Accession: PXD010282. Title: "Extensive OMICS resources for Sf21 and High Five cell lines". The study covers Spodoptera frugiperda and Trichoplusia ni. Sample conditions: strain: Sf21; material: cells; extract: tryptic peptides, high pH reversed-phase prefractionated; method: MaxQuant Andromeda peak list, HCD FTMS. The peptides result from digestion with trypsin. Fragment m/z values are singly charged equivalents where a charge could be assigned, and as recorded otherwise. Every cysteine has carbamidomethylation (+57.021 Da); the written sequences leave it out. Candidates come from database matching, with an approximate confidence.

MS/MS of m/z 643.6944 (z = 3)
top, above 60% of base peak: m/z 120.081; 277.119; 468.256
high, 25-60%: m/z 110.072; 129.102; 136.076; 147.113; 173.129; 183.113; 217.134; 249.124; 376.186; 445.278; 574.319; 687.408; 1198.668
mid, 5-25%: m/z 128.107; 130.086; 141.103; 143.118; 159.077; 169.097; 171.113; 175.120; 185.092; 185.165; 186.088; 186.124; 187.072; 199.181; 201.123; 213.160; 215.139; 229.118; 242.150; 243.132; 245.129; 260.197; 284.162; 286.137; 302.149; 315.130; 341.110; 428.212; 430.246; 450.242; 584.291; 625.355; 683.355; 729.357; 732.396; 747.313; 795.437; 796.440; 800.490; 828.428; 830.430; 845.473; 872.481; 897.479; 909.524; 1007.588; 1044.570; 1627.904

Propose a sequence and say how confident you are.
#1 VTTPFGKPSDVLIEGQIK (prob. 0.99)

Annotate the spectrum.
  120.081 Imm-F
  129.102 y1-H2O
  1198.668 y11
  183.113 b2-H2O
  687.408 y6
  574.319 y5
  445.278 y4
  147.113 y1
  173.129 a2
  201.123 b2
  284.162 b3-H2O
  800.490 y7
  130.086 y1-NH3
  430.246 internal PFGK
  1627.904 y15
  260.197 y2
  302.149 internal PFG
  315.130 internal EGQ
  897.479 b9-H2O
  428.212 internal KPSD
  625.355 internal PSDVLI

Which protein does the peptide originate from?
S-methyl-5'-thioadenosine phosphorylase (LOC118269290, A0A9R0DW69, Spodoptera frugiperda), residues 226 to 243 (not unique: other genes encoding it, 1).

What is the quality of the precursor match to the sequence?
theoretical_mz=643.6946; error=-0.3 ppm.

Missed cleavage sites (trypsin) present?
Zero.